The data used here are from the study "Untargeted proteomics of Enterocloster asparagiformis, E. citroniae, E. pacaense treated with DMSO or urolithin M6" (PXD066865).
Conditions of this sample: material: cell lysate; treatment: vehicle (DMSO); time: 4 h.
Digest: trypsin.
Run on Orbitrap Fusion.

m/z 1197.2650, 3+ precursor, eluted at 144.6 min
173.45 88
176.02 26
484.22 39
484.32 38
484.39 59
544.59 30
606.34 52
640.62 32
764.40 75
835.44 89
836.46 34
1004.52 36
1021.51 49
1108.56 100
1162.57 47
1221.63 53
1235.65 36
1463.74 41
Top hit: GQAHIQSSFNNTIVTLTDAQGNALSWASAGGLGFR
Chance of being right: 0.60
Observed mass: 3588.773 Da
Peak assignments: 606.34 y6, 764.40 y8, 835.44 y9, 1021.51 y10, 1108.56 y11, 1221.63 y12, 1463.74 y15